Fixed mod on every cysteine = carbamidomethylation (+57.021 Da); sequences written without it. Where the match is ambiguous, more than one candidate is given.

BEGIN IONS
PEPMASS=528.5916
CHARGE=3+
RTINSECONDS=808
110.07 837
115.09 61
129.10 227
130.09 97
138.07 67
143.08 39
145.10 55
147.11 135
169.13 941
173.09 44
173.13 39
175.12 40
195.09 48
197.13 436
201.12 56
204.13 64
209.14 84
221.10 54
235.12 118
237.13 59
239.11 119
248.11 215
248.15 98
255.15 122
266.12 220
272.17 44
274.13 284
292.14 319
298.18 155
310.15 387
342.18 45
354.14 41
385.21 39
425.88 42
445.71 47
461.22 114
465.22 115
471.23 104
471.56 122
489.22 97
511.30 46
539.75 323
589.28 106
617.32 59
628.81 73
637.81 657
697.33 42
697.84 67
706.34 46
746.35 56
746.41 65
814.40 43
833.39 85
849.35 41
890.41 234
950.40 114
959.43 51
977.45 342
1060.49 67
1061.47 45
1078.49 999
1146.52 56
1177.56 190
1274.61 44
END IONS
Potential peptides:
1. ATHPVTSGSERPCGK (high)
PTMs: only the fixed ones
Formula: C64H106N22O23S
Calculated monoisotopic mass: 1582.7522 Da
Precursor error: +0.5 ppm
Explained intensity: 80%
From protein: MRN complex-interacting protein (MRNIP, Q6NTE8)
Location: 288-302
Matched peaks:
110.07	immonium H
129.10	y1-H2O
130.09	y1-NH3
145.10	a2
147.11	y1
169.13	internal PV-CO
173.09	b2
173.13	internal VT-CO
197.13	internal PV
201.12	internal VT
204.13	y2
221.10	internal TH-H2O
235.12	internal HP
239.11	internal TH
292.14	b3-H2O
298.18	internal PVT
310.15	b3
385.21	internal PVTS
445.71	y8 2+
461.22	y4
471.23	y13 3+
471.56	y13 3+ 13C
489.22	y9 2+
539.75	y10 2+
589.28	y11 2+
617.32	y5
628.81	y12-H2O 2+
637.81	y12 2+
697.33	y13-H2O 2+
697.84	y13-H2O 2+ 13C
706.34	y13 2+
833.39	y7
890.41	y8
959.43	y9-H2O
977.45	y9
1060.49	y10-H2O
1061.47	y10-NH3
1078.49	y10
1177.56	y11
1274.61	y12

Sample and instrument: The sample was taken from Homo sapiens. Sample conditions: clinical group: histologically normal; time: adult; material: testis; extract: basic reversed-phase peptide fractionation; method: basic reversed-phase fractionation, LTQ Orbitrap Elite; fraction: 15. Cleaved with trypsin. Dissociation method: HCD.